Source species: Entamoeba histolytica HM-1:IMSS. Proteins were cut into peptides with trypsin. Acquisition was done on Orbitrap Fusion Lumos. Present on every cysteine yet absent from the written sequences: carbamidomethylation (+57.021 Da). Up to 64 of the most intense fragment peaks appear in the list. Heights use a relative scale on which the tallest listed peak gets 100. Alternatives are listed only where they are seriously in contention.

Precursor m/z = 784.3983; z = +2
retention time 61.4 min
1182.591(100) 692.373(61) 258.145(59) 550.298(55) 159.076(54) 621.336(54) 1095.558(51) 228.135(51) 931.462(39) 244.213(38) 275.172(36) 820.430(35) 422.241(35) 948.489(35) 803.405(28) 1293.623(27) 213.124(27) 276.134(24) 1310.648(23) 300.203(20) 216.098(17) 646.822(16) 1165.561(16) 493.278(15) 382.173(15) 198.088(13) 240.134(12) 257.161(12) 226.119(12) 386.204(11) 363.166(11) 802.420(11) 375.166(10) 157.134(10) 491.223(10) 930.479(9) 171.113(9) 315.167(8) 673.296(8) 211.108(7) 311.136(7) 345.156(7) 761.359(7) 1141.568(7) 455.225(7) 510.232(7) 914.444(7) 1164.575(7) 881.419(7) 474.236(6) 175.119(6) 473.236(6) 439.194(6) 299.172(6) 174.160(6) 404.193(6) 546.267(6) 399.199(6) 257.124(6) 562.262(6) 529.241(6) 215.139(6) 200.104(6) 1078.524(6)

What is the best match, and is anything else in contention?
1. SAVQSFQQAAGAFQK (near certain, 99%)

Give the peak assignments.
275.172 (y2), 422.241 (y3), 493.278 (y4), 550.298 (y5), 621.336 (y6), 692.373 (y7), 820.430 (y8), 948.489 (y9), 1095.558 (y10), 1182.591 (y11), 1310.648 (y12), 159.076 (b2), 258.145 (b3), 386.204 (b4), 473.236 (b5), 1293.623 (b13), 257.161 (y2-H2O), 803.405 (y8-NH3), 931.462 (y9-NH3), 1078.524 (y10-NH3), 1164.575 (y11-H2O), 1165.561 (y11-NH3), 646.822 (y12-H2O^2+), 240.134 (b3-H2O), 455.225 (b5-H2O), 171.113 (internal AV), 198.088 (internal QS-H2O), 200.104 (internal QA), 216.098 (internal QS), 228.135 (internal VQ), 257.124 (internal QQ), 276.134 (internal FQ), 299.172 (internal AVQ), 315.167 (internal VQS), 345.156 (internal QSF-H2O), 363.166 (internal QSF), 399.199 (internal QQAA), 404.193 (internal FQQ), 491.223 (internal QSFQ)

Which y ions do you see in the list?
y2, y3, y4, y5, y6, y7, y8, y9, y10, y11 and y12.

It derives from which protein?
Adhesin 112 (EhADH112) (EHI_181220, A0A8U0WNY2), residues 140 to 154.

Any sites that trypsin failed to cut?
No.

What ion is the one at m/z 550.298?
The ion observed at m/z 550.298 is y5. It represents the last 5 residues (GAFQK), charge 1+.